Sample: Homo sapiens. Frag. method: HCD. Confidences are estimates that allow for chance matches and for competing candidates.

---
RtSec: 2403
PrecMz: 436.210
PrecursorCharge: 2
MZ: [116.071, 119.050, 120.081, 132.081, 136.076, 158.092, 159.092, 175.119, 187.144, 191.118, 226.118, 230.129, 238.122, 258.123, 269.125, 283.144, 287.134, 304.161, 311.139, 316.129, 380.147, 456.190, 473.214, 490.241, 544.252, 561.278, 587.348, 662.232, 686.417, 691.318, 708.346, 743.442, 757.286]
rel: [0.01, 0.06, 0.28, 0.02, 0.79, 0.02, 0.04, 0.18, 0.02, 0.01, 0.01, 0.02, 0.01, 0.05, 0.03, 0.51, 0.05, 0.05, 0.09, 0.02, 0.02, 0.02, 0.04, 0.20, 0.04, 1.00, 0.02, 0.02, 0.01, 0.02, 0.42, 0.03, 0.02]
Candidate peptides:
1. YFAWER, near certain, 99%
Chemical formula: C43H54N10O10
Backbone bonds with an ion: 5 of 5
Protein's organism: Homo sapiens
Precursor neutral mass: 870.405 Da
Order not shown by the fragments: none
Peak annotations: 175.12 y1, 304.16 y2, 490.24 y3, 561.28 y4, 708.35 y5, 311.14 b2, 158.09 y1-NH3, 287.13 y2-NH3, 473.21 y3-NH3, 544.25 y4-NH3, 691.32 y5-NH3, 283.14 a2, 230.13 internal-AW-CO, 258.12 internal-AW, 316.13 internal-WE, 120.08 Imm-F, 136.08 Imm-Y, 159.09 Imm-W